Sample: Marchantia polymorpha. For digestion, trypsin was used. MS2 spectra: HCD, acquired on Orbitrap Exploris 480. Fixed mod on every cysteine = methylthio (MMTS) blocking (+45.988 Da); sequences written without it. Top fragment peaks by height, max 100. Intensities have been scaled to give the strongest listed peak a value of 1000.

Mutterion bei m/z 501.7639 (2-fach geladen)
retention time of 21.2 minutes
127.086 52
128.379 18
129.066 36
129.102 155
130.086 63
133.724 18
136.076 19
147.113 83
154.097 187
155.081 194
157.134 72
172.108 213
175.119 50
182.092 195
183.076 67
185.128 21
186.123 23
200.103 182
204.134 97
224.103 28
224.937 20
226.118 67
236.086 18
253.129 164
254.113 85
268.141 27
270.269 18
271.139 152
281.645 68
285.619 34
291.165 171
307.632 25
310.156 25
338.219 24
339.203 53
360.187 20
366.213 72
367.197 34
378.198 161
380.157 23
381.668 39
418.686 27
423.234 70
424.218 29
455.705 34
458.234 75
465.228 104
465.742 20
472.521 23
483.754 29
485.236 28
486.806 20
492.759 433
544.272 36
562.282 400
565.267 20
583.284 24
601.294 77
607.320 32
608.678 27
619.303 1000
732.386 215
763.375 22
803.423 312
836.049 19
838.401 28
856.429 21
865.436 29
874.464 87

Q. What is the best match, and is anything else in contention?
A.
  QAALGPSSSGK: firm, 99%

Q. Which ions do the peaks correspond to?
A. {"147.113": "y1+", "204.134": "y2+", "291.165": "y3+", "378.198": "y4+", "465.228": "y5+", "562.282": "y6+", "281.645": "y6++", "619.303": "y7+", "310.156": "y7++", "732.386": "y8+", "803.423": "y9+", "874.464": "y10+", "200.103": "b2+", "271.139": "b3+", "129.102": "y1-H2O+", "130.086": "y1-NH3+", "186.123": "y2-H2O+", "360.187": "y4-H2O+", "544.272": "y6-H2O+", "601.294": "y7-H2O+", "182.092": "b2-H2O+", "183.076": "b2-NH3+", "253.129": "b3-H2O+", "254.113": "b3-NH3+", "366.213": "b4-H2O+", "367.197": "b4-NH3+", "423.234": "b5-H2O+", "424.218": "b5-NH3+", "607.320": "b7-H2O+", "838.401": "b10-H2O+", "172.108": "a2+", "492.759": "p-H2O++", "127.086": "int. GP-CO", "155.081": "int. GP", "157.134": "int. AL-CO", "185.128": "int. AL", "339.203": "int. ALGP"}

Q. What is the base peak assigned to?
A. mz=619.303; ion=y7+; description=the last 7 residues (GPSSSGK), charge 1+

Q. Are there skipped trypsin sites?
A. No.